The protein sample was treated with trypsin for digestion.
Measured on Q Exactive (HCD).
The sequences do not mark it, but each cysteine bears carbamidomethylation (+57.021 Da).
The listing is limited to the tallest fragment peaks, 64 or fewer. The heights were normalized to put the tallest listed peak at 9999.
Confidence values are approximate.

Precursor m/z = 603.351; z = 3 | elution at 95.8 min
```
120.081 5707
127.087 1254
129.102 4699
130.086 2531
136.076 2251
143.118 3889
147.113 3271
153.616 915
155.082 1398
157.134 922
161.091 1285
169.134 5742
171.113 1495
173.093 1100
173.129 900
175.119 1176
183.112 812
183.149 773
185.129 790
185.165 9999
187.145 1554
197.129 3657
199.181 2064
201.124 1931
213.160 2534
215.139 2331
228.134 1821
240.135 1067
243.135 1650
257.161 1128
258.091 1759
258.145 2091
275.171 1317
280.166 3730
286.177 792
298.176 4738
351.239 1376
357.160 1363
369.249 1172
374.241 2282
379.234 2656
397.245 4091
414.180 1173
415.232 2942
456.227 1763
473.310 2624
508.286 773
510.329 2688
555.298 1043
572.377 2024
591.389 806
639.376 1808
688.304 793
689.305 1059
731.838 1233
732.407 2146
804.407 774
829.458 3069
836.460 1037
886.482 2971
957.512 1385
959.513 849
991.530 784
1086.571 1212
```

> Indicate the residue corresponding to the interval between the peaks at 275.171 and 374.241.
The residue mass of valine (V) is 99.068, which matches the gap of 99.070.

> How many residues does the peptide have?
17 residues long.

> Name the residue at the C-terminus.
K (lysine).

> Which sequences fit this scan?
VIPVTVIEAGPCVVVQK, 0.99

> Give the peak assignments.
129.102 y1-H2O, 130.086 y1-NH3, 147.113 y1, 185.165 a2, 213.160 b2, 257.161 y2-H2O, 258.145 y2-NH3, 275.171 y2, 280.166 PVT-H2O internal, 298.176 PVT internal, 357.160 PCV internal, 374.241 y3, 397.245 PVTV internal, 414.180 GPCV internal, 415.232 y7(2+), 456.227 PCVV internal, 473.310 y4, 510.329 b5, 555.298 PCVVV internal, 572.377 y5, 591.389 b6-H2O, 639.376 PVTVIE internal, 732.407 y6, 829.458 y7, 886.482 y8, 957.512 y9, 1086.571 y10

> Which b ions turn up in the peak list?
b2 and b5.

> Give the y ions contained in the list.
y1, y2, y3, y4, y5, y6, y7, y8, y9 and y10.

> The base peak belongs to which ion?
The peak at m/z 185.165 is a2: the first 2 residues (VI), charge 1+, minus CO.

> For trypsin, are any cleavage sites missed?
No site was missed.